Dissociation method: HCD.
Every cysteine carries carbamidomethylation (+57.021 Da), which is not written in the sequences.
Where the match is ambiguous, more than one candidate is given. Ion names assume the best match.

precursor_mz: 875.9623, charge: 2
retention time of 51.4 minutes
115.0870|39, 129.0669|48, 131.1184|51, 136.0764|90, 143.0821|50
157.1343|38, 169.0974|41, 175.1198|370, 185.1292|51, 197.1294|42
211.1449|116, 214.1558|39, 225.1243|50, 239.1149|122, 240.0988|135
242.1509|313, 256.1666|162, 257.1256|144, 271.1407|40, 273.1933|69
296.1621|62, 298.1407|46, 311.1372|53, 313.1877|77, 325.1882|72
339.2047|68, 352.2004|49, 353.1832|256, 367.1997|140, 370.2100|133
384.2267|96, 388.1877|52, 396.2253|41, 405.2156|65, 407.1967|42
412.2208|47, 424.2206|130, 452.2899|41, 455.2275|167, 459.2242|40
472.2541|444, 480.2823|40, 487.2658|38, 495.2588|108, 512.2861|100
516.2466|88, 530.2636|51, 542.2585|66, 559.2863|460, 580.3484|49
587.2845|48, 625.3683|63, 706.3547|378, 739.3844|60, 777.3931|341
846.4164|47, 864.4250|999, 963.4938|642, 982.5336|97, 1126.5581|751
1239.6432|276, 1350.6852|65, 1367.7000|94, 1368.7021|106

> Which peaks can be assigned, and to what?
175.1198 = y(1) +R | 472.2541 = y(4) +PAE | 559.2863 = y(5) +S | 706.3547 = y(6) +F | 777.3931 = y(7) +A | 864.4250 = y(8) +S | 963.4938 = y(9) +V | 1126.5581 = y(10) +Y | 1239.6432 = y(11) +L | 1367.7000 = y(12) +Q | 143.0821 = b(2) +AA | 256.1666 = b(3) +L | 384.2267 = b(4) +Q | 512.2861 = b(5) +Q | 625.3683 = b(6) +L | 455.2275 = y(4)-NH3 | 542.2585 = y(5)-NH3 | 846.4164 = y(8)-H2O | 1350.6852 = y(12)-NH3 | 739.3844 = y(13)-H2O²⁺ | 367.1997 = b(4)-NH3 | 495.2588 = b(5)-NH3 | 115.0870 = a(2) | 157.1343 = int AL-CO | 169.0974 = int PA | 185.1292 = int AL | 214.1558 = int LQ-CO | 242.1509 = int LQ | 257.1256 = int QQ | 298.1407 = int PAE | 313.1877 = int ALQ | 370.2100 = int LQQ | 405.2156 = int QLY | 136.0764 = immonium Y | 1368.7021 = y(12)+i

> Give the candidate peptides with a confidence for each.
- AALQQLYVSAFSPAER (prob. 99%)

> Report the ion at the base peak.
The ion y(8) accounts for m/z 864.4250: the last 8 residues (SAFSPAER), charge 1+.

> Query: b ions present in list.
b2, b3, b4, b5 and b6.

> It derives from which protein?
Archaemetzincin-1 (AMZ1, Q400G9), residues 26 to 41.